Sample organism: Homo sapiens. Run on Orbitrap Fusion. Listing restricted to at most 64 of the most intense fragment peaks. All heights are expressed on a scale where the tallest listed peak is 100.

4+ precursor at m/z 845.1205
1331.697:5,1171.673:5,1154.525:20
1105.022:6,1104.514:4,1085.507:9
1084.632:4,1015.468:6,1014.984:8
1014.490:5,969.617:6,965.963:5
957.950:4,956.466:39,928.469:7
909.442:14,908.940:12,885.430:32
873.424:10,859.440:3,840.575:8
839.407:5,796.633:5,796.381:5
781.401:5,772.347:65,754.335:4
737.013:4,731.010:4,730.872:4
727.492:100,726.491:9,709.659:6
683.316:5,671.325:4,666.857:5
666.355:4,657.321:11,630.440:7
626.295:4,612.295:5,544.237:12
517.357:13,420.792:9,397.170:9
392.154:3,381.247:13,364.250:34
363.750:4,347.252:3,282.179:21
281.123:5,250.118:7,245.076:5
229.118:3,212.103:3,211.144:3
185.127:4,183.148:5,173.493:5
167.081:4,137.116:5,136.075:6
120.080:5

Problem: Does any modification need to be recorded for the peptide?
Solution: Affirmative: a heavy SILAC label on R1, phosphorylation on S10, phosphorylation on S14, carbamidomethylation on C18, a heavy SILAC label on K25 and a heavy SILAC label on R28.

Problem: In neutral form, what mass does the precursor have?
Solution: Multiplying (m/z − 1.00728) by 4 gives a neutral mass of 3376.453 Da.

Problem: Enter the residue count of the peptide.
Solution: 28 residues long.

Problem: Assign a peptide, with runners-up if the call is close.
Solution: R[+10.0083]DDFLDLAES[+79.9663]PNAS[+79.9663]DTEC[+57.0215]SDEIPLK[+8.0142]VPR[+10.0083] [fairly high]

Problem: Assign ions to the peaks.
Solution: 727.492: y6, 772.347: b6, 956.466: b8, 364.250: y6++, 885.430: b7, 282.179: y2, 1154.525: b10-H3PO4, 909.442: y16-H3PO4++ 13C, 381.247: y3, 517.357: y4, 544.237: b4, 908.940: y16-H3PO4++, 657.321: b5, 873.424: y15-H3PO4++, 1085.507: b9, 397.170: b3, 420.792: y7++, 840.575: y7, 1014.984: y18-H3PO4++ 13C, 928.469: a8, 630.440: y5, 969.617: y8, 781.401: y13++, 120.080: Imm-F, 183.148: internal-IP-CO, 245.076: internal-DE, 1171.673: y10, 683.316: b12-H3PO4++, 965.963: y17-H3PO4++, 666.857: y11++ 13C, 1331.697: y11, 1014.490: y18-H3PO4++, 730.872: y12++, 185.127: y1, 754.335: b6-H2O, 626.295: b11-H3PO4++, 666.355: y11++, 212.103: internal-PN, 347.252: internal-PLK[+8.0142], 211.144: internal-IP, 229.118: internal-LD

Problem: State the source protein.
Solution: GRAM domain-containing protein 4 (GRAMD4, Q6IC98), residues 15 to 42.

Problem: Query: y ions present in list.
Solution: y1, y2, y3, y4, y5, y6, y7, y8, y10, y11, y12 and y13.